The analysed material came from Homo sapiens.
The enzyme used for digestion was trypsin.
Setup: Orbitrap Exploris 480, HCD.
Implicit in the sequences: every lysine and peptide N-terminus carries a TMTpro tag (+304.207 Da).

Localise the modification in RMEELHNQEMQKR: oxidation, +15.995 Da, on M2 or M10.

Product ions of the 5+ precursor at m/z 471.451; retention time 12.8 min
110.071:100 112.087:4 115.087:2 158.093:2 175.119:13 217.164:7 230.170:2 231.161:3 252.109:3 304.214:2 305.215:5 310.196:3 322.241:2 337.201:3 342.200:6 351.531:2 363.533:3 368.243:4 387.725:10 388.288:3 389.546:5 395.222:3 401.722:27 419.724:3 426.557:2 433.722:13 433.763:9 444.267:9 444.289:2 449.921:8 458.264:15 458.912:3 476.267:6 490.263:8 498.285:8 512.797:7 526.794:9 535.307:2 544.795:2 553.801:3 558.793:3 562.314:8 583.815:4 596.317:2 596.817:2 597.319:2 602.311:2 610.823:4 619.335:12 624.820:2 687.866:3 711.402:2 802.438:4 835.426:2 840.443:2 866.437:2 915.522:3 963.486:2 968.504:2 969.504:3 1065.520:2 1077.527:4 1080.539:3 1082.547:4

Result: site M2, RM(ox)EELHNQEMQKR. Ion evidence (b4++ at 433.722, y4++ at 433.763 and y7++ at 619.335) fits M2, not M10.

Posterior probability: 99%
Interpreted peaks: immonium H 110.07; immonium R-NH3 112.09; y1-NH3 158.09; y1 175.12; b1++ 231.16; internal HN 252.11; y2++ 304.21; whole tag 305.22; y3++ 368.24; b4++ 433.72; y4++ 433.76; y8+++ 458.91; b5++ 490.26; y5++ 498.29; y6-NH3++ 553.80; b6++ 558.79; y6++ 562.31; y7-NH3++ 610.82; y7++ 619.34; y8++ 687.87; b4-CH4SO 802.44; b4 866.44; b5-CH4SO 915.52